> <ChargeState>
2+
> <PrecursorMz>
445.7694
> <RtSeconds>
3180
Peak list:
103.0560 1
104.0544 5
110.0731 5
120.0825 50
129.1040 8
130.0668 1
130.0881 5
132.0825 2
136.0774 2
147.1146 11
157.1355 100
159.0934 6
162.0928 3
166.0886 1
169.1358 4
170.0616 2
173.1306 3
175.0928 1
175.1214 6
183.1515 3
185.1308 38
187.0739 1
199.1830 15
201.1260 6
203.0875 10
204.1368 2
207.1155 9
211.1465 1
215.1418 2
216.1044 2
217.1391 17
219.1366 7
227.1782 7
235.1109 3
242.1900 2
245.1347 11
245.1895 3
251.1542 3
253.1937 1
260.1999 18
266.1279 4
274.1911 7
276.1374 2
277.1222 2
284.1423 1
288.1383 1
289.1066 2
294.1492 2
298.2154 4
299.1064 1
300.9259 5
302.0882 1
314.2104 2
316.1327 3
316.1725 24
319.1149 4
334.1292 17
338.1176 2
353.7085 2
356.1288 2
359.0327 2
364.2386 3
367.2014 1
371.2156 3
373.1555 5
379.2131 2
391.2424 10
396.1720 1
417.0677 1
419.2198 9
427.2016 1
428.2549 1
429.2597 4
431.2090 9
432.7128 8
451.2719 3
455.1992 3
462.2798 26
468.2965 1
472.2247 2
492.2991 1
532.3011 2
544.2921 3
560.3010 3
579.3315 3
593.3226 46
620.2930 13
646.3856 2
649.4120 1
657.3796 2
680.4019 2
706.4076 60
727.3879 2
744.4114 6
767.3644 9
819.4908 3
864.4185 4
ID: ALIMAMIK
Confidence in the match: near certain
Molecular formula: C40H75N9O9S2
Calculated mass: 889.5129 Da
Precursor error: +12.7 ppm
Intensity explained: 61%
Observed mass: 889.524 Da
Ion assignments: 147.1146 is y1 +K | 260.1999 is y2 +I | 391.2424 is y3 +M | 462.2798 is y4 +A | 593.3226 is y5 +M | 706.4076 is y6 +I | 353.7085 is y6^2 | 819.4908 is y7 +L | 185.1308 is b2 +AL | 298.2154 is b3 +I | 429.2597 is b4 +M | 129.1040 is y1-H2O | 130.0881 is y1-NH3 | 242.1900 is y2-H2O | 157.1355 is a2 | 175.0928 is internal-MA-CO | 199.1830 is internal-LI-CO | 203.0875 is internal-MA | 217.1391 is internal-IM-CO | 227.1782 is internal-LI | 245.1347 is internal-IM | 316.1725 is internal-IMA | 334.1292 is internal-MAM | 104.0544 is immonium M

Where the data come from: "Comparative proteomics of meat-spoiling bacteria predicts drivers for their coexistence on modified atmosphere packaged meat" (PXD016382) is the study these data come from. Sample conditions: material: bacterial cells; medium: meat simulation medium; time: exponential growth phase. Enzyme: trypsin. The instrument was Q Exactive HF-X, and the fragmentation method was HCD.